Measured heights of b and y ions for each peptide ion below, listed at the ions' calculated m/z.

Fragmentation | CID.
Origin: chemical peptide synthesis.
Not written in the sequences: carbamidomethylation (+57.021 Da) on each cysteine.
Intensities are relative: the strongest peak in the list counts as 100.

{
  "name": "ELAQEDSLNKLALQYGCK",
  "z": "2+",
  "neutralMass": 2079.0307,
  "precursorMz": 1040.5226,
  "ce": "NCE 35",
  "masses": [307.143, 314.171, 364.165, 442.230, 527.228, 564.780, 571.272, 597.819, 621.322, 654.361, 655.287, 656.841, 686.299, 697.877, 713.383, 755.390, 768.371, 773.331, 777.412, 819.911, 839.408, 858.944, 883.941, 886.415, 887.455, 919.459, 952.492, 967.470, 1000.458, 1080.587, 1128.553, 1194.630, 1241.637, 1307.714, 1312.674, 1394.746, 1425.758, 1509.773, 1553.817, 1638.816, 1716.880, 1766.874, 1773.902, 1837.911, 1933.932, 1950.995],
  "heights": [4, 2, 18, 4, 61, 1, 5, 1, 1, 2, 38, 2, 12, 20, 1, 19, 77, 6, 3, 18, 100, 4, 27, 15, 6, 87, 74, 10, 17, 35, 10, 58, 41, 21, 43, 85, 39, 43, 28, 20, 18, 3, 6, 2, 3, 1],
  "ion": ["y2", "b3", "y3", "b4", "y4", "b10(2+)", "b5", "y10(2+)", "b11(2+)", "y11(2+)", "y5", "b12(2+)", "b6", "y12(2+)", "b13(2+)", "y13(2+)", "y6", "b7", "b14(2+)", "y14(2+)", "y7", "b15(2+)", "y15(2+)", "b8", "b16(2+)", "y16(2+)", "y8", "b17(2+)", "b9", "y9", "b10", "y10", "b11", "y11", "b12", "y12", "b13", "y13", "b14", "y14", "b15", "y15", "b16", "y16", "b17", "y17"]
}

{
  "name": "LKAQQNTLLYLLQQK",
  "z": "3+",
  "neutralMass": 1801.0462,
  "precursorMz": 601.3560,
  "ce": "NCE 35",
  "masses": [202.119, 242.186, 275.171, 285.174, 313.223, 315.203, 342.195, 392.719, 396.734, 403.230, 441.282, 449.261, 453.276, 505.803, 509.818, 516.314, 569.341, 587.335, 617.364, 629.398, 643.877, 681.393, 683.383, 700.419, 745.422, 764.448, 780.941, 784.431, 792.461, 828.478, 844.988, 897.515, 905.545, 1010.599, 1018.630, 1119.677, 1173.663, 1286.747, 1399.831],
  "heights": [1, 3, 6, 1, 1, 3, 1, 2, 19, 46, 4, 20, 20, 48, 4, 57, 5, 59, 2, 37, 85, 1, 3, 100, 2, 35, 3, 5, 56, 39, 1, 20, 25, 13, 2, 1, 3, 1, 1],
  "ion": ["y3(2+)", "b2", "y2", "b5(2+)", "b3", "y5(2+)", "b6(2+)", "b7(2+)", "y6(2+)", "y3", "b4", "b8(2+)", "y7(2+)", "b9(2+)", "y8(2+)", "y4", "b5", "b10(2+)", "y10(2+)", "y5", "b11(2+)", "y11(2+)", "b6", "b12(2+)", "y12(2+)", "b13(2+)", "y13(2+)", "b7", "y6", "b14(2+)", "y14(2+)", "b8", "y7", "b9", "y8", "y9", "b10", "b11", "b12"]
}

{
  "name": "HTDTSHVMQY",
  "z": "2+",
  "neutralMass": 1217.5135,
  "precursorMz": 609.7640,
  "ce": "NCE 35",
  "masses": [182.081, 239.114, 310.140, 340.143, 354.141, 389.678, 433.197, 441.180, 455.188, 455.198, 490.711, 519.227, 540.249, 541.235, 542.221, 677.308, 679.279, 764.340, 778.348, 865.387, 909.388, 980.414, 1037.447, 1081.462],
  "heights": [1, 3, 8, 7, 2, 13, 1, 12, 16, 16, 1, 100, 3, 1, 2, 2, 9, 1, 22, 3, 22, 6, 1, 6],
  "ion": ["y1", "b2", "y2", "b6(2+)", "b3", "b7(2+)", "y7(2+)", "y3", "b4", "b8(2+)", "y8(2+)", "b9(2+)", "y4", "y9(2+)", "b5", "y5", "b6", "y6", "b7", "y7", "b8", "y8", "b9", "y9"]
}

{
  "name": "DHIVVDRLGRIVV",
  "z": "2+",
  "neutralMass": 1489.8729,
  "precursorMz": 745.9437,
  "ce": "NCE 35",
  "masses": [217.155, 253.093, 330.239, 340.174, 366.177, 406.777, 464.290, 465.246, 474.767, 486.340, 503.277, 513.825, 543.361, 563.359, 564.314, 581.328, 619.901, 637.870, 656.445, 679.341, 687.404, 688.430, 812.547, 835.442, 927.573, 948.526, 1005.548, 1026.642, 1125.710, 1161.649, 1238.794, 1373.801, 1375.853],
  "heights": [1, 3, 1, 1, 5, 2, 1, 2, 1, 1, 1, 1, 1, 1, 5, 3, 2, 8, 2, 10, 7, 100, 14, 1, 1, 1, 1, 1, 1, 1, 1, 1, 1],
  "ion": ["y2", "b2", "y3", "b6(2+)", "b3", "y7(2+)", "y8(2+)", "b4", "b8(2+)", "y4", "b9(2+)", "y9(2+)", "y5", "y10(2+)", "b5", "b10(2+)", "y11(2+)", "b11(2+)", "y6", "b6", "b12(2+)", "y12(2+)", "y7", "b7", "y8", "b8", "b9", "y9", "y10", "b10", "y11", "b12", "y12"]
}